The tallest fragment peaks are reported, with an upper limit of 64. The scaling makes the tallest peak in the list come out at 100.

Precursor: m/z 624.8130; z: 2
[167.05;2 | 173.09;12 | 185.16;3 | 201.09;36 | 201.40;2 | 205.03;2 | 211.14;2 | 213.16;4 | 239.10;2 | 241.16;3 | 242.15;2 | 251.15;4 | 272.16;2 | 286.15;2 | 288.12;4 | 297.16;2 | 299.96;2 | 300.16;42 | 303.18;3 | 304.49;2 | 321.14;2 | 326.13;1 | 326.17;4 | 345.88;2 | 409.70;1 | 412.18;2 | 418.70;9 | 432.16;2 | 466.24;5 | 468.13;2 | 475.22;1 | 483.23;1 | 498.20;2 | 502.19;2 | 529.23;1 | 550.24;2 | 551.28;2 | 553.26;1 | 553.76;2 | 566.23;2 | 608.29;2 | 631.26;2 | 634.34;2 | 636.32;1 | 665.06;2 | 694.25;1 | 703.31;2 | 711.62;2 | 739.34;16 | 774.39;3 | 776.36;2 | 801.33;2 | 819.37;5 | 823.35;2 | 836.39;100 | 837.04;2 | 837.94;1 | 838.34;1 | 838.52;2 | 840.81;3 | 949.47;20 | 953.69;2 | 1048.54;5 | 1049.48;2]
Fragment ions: 303.18: y2, 466.24: y3, 739.34: y6, 836.39: y7, 418.70: y7++, 949.47: y8, 1048.54: y9, 201.09: b2, 300.16: b3, 286.15: y2-NH3, 819.37: y7-NH3, 409.70: y7-H2O++, 173.09: a2, 272.16: a3, 326.17: int(LPD)
Candidate peptides: {"AEVLPDGTYQR": 0.99}
PTMs: none
Chemical formula: C54H85N15O19
Calculated mass: 1247.6146 Da
Precursor error: -2.5 ppm
Organism: Rattus norvegicus
Peptide ends: one end was not made by the enzyme
Stretches of unproven order: A1-E2, D6-T8, Q10-R11

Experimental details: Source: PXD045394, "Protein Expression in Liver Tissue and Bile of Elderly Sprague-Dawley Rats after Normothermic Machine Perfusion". Taxonomy: Rattus norvegicus. Sample conditions: strain: Sprague-Dawley; material: liver tissue. For digestion, trypsin was used. Source instrument: impact II.